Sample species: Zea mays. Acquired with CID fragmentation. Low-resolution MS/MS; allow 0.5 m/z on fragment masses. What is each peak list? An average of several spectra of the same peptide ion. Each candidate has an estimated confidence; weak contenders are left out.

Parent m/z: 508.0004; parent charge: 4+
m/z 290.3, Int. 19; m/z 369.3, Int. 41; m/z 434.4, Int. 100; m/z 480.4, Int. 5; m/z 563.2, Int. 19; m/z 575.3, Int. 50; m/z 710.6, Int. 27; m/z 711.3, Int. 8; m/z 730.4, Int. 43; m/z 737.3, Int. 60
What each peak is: {"290.3": "y(2)", "737.3": "y(5)", "369.3": "y(5)²⁺", "434.4": "y(10)³⁺", "563.2": "y(13)³⁺", "711.3": "b(4)-H2O"}
Top hit: [TMT6plex]-LC[Carbamidomethyl]PEHTPEVYHFDR
Probability: 90%
Close rivals: none close
Modified residues: a TMT 6/10/11-plex tag on the N-terminus and carbamidomethylation on C2
Molecular formula: C88[13C]4H134N23[15N]O26S
Calculated monoisotopic mass: 2027.9726 Da
Explained intensity: 67%
Residues whose order the peaks leave open: C2-E4, H5-V9, Y10-F12, D13-R14